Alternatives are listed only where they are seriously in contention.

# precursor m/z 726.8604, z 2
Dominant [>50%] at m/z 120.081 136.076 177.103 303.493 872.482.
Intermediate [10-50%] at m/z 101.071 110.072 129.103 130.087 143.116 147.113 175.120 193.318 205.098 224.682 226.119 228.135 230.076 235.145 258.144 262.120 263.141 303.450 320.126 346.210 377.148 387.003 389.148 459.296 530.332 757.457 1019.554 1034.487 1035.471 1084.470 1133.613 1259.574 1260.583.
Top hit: GFDNFDNIALAQK - secure
Formula: C65H97N17O21
Precursor mass error: +1.2 ppm
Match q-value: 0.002
From protein: Clathrin heavy chain (Chc, P29742)
Protein positions: 1487-1499
Taxon: Drosophila melanogaster
Cleavage: one end was not made by the enzyme
Order taken from the database: G1-F2, N7-I8, A11-Q12
Ions assigned:
| m/z | ion |
|---|---|
| 147.113 | y1 |
| 346.210 | y3 |
| 459.296 | y4 |
| 530.332 | y5 |
| 757.457 | y7 |
| 872.482 | y8 |
| 1019.554 | y9 |
| 1133.613 | y10 |
| 205.098 | b2 |
| 320.126 | b3 |
| 129.103 | y1-H2O |
| 130.087 | y1-NH3 |
| 258.144 | y2-NH3 |
| 177.103 | a2 |
| 228.135 | int(NI) |
| 230.076 | int(DN) |
| 262.120 | int(NF) |
| 377.148 | int(FDN) |
| 101.071 | imm Q |
| 120.081 | imm F |

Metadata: The sample originates from Drosophila melanogaster. Recorded for this sample: material: cultured cells; medium: Schneider's Drosophila medium; time: 48 h. The protease here was trypsin. Mass spectrometer: Q Exactive HF. Fragmentation method: HCD.